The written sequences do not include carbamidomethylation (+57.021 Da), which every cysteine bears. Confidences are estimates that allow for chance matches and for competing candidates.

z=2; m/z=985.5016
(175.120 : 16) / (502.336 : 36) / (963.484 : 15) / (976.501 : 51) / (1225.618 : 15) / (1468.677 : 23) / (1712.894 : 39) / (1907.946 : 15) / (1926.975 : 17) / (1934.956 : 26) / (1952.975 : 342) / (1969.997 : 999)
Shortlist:
1. QEALAGGTPEENRDILTR [0.60]
Observed mass: 1968.989 Da
Peak annotations:
175.120 → y1
502.336 → y4
1712.894 → y16
1468.677 → b14
1225.618 → y10-17
976.501 → prec-18(2+)
1969.997 → prec

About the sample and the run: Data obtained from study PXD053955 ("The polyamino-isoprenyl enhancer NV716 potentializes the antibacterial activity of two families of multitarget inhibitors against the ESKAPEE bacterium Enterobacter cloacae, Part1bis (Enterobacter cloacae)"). The sample was prepared from Enterobacter cloacae. The sample: strain: ATCC 23355; material: cell lysate; extract: streptavidin enrichment of click-labelled proteins. The digesting enzyme was trypsin. The peptides were measured on Q Exactive Plus. Processing: isotope clusters collapsed and converted to charge 1; other peaks left as measured.